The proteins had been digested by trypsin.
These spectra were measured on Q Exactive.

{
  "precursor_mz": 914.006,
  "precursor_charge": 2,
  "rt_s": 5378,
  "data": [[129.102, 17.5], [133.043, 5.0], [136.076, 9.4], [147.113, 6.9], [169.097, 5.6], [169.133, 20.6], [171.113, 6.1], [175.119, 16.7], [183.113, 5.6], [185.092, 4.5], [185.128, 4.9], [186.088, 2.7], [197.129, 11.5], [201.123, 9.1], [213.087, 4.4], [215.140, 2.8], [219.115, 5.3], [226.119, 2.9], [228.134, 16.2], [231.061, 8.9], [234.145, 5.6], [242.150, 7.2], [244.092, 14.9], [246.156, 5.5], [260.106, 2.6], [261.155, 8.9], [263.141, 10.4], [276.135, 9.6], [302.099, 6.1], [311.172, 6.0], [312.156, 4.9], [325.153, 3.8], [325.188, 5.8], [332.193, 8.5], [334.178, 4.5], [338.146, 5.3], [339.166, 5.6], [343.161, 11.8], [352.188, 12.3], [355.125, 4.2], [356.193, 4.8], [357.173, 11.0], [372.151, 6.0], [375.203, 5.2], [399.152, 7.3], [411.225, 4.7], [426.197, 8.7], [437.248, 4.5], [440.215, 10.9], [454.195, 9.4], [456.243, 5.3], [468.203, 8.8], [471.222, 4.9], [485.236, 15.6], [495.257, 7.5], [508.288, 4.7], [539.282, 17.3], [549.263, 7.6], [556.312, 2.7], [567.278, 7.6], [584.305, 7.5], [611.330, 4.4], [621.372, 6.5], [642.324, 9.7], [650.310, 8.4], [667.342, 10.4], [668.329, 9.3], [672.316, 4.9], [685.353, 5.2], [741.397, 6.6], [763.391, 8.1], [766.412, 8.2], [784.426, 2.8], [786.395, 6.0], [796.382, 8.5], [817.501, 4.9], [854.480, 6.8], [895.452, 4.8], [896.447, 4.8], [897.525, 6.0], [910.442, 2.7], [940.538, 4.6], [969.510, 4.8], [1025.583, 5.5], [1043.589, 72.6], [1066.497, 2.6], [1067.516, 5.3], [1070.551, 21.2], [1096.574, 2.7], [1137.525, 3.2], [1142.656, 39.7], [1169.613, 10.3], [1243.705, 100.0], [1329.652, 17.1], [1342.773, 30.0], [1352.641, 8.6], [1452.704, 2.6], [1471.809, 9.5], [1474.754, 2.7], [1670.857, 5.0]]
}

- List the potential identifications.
  GALNEVTVEPPVLAYVR [confident, 99%]

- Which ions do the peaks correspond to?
  175.119 = y1+; 437.248 = y3+; 508.288 = y4+; 621.372 = y5+; 817.501 = y7+; 1043.589 = y9+; 1142.656 = y10+; 1243.705 = y11+; 1342.773 = y12+; 1471.809 = y13+; 242.150 = b3+; 356.193 = b4+; 485.236 = b5+; 584.305 = b6+; 685.353 = b7+; 784.426 = b8+; 897.525 = y8-NH3+; 1025.583 = y9-H2O+; 339.166 = b4-NH3+; 567.278 = b6-NH3+; 667.342 = b7-H2O+; 668.329 = b7-NH3+; 766.412 = b8-H2O+; 895.452 = b9-H2O+; 556.312 = a6+; 169.133 = int PV-CO; 183.113 = int VT-H2O; 185.128 = int AL; 197.129 = int PV; 201.123 = int VT; 228.134 = int LN; 244.092 = int NE; 263.141 = int YV; 325.153 = int NEV-H2O; 334.178 = int AYV; 343.161 = int NEV; 456.243 = int LNEV; 136.076 = imm. Y

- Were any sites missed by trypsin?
  Zero.

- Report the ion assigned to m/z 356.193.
  At m/z 356.193 the ion is b4+, which denotes the first 4 residues (GALN), charge 1+.